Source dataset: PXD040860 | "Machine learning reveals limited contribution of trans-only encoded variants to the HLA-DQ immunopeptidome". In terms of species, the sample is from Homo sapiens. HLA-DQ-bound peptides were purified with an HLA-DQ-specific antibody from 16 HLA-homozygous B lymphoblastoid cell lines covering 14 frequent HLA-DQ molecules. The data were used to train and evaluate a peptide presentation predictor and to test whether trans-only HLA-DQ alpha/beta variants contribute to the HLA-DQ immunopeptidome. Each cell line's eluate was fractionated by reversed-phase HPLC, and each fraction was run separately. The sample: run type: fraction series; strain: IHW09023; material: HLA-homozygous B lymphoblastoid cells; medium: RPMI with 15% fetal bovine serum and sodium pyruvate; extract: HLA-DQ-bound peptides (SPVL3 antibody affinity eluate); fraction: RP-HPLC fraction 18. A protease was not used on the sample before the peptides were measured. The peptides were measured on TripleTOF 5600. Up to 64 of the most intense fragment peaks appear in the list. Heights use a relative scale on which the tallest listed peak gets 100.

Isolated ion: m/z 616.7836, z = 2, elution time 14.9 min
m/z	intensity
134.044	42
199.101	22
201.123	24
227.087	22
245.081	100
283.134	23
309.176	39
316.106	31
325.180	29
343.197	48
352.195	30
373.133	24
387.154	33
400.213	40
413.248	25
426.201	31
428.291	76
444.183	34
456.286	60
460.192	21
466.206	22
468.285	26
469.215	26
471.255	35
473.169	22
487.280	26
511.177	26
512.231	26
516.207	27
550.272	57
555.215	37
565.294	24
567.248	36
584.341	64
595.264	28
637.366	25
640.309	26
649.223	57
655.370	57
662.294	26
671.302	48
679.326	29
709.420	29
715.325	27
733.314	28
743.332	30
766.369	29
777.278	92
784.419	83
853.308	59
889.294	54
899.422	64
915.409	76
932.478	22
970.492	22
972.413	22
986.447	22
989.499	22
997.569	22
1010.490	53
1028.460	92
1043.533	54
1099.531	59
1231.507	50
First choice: AITGLQAEDEAD
ID confidence: almost certain
Mods: none; Species: Homo sapiens; Precursor neutral mass: 1231.553 Da; Order taken from the database: A1-G4
Fragment annotation:
134.04 → y1
316.11 → y3-18
325.18 → b4-18
343.20 → b4
400.21 → internal TGLQ
428.29 → a5
456.29 → b5
584.34 → b6
637.37 → b7-18
649.22 → y6
655.37 → b7
777.28 → y7
784.42 → b8
899.42 → b9
1010.49 → b10-18
1028.46 → b10
1099.53 → b11